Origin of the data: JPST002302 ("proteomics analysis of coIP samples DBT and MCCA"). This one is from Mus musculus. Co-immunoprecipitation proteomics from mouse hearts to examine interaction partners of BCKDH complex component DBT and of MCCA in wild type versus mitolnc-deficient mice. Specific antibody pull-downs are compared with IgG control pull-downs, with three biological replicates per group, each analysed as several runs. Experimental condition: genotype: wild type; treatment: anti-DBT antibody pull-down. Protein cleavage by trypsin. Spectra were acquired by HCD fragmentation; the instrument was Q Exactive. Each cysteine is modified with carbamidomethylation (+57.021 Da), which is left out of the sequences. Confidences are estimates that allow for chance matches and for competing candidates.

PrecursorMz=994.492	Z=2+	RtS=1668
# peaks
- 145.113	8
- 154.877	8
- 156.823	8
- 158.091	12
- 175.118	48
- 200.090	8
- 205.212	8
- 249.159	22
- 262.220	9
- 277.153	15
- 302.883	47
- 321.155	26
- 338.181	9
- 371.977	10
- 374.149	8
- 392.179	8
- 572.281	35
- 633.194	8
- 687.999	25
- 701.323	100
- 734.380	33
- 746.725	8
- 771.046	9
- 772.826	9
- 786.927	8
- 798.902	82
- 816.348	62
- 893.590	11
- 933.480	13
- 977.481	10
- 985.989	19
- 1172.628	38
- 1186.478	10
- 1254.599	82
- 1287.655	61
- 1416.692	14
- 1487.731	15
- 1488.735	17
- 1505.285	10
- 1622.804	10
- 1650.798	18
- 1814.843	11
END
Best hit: YLDSVRPLLDDEAYYR
ID confidence: 99%
Modifications: none
Theoretical neutral mass: 1986.9687 Da
Explained intensity: 73%
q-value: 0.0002
Protein: Carnitine O-palmitoyltransferase 1, muscle isoform (Cpt1b, Q924X2)
Position in protein: 188-203
Organism: Mus musculus
Residues whose order the peaks leave open: Y1-L2, S4-R6, P7-D10
Fragment matches: 175.118 y1+ +R; 338.181 y2+ +Y; 572.281 y4+ +AY; 701.323 y5+ +E; 816.348 y6+ +D; 1254.599 y10+; 798.902 y13++ +SVR; 277.153 b2+ +YL; 392.179 b3+ +D; 734.380 b6+ +SVR; 1172.628 b10+; 1287.655 b11+ +D; 1416.692 b12+ +E; 1487.731 b13+ +A; 1650.798 b14+ +Y; 158.091 y1-NH3+; 321.155 y2-NH3+; 249.159 a2+; 1622.804 a14+; 1488.735 b13+ isotope